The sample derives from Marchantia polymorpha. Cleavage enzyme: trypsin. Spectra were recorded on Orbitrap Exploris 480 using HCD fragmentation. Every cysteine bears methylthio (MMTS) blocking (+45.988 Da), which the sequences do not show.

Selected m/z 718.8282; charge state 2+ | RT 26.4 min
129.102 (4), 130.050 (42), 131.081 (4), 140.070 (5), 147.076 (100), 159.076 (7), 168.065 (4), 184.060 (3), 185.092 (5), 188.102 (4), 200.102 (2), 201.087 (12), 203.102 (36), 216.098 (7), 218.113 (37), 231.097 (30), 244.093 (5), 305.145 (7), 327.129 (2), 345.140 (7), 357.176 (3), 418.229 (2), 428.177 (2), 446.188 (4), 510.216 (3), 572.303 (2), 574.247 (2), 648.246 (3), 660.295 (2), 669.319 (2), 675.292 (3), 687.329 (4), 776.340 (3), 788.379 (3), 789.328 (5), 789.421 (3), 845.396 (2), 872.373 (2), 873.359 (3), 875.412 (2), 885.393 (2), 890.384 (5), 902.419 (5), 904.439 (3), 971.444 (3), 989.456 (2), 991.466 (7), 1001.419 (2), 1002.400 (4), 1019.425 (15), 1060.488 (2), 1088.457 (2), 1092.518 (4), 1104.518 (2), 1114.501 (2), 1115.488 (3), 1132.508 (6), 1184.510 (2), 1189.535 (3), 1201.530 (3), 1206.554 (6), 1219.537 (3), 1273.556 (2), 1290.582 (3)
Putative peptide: TENTSDKNELSAQ (confidence 99%)
PTMs: none
Chemical formula: C56H93N17O27
Calculated mass: 1435.6427 Da
Mass error: -0.6 ppm
Backbone bonds with an ion: 11 of 12
Protein match: Uncharacterized protein (AXG93_163s1270, A0A176VCA7)
Residues: 516-528
Organism: Marchantia polymorpha
Observed mass: 1435.642 Da
Fragment assignments:
mz,ion
130.050,y1-NH3
131.081,int. SA-CO
147.076,y1
159.076,int. SA
188.102,int. NT-CO
200.102,y2-H2O
201.087,y2-NH3
203.102,a2
216.098,int. NT
218.113,y2
231.097,b2
244.093,int. EN
305.145,y3
327.129,b3-H2O
345.140,b3
357.176,int. NEL
418.229,y4
428.177,b4-H2O
446.188,b4
510.216,b9 2+
648.246,b6
776.340,b7
872.373,b8-H2O
873.359,b8-NH3
890.384,b8
904.439,y8
991.466,y9
1001.419,b9-H2O
1002.400,b9-NH3
1019.425,b9
1092.518,y10
1104.518,a10
1114.501,b10-H2O
1115.488,b10-NH3
1132.508,b10
1189.535,y11-NH3
1201.530,b11-H2O
1206.554,y11
1219.537,b11
1273.556,b12-NH3
1290.582,b12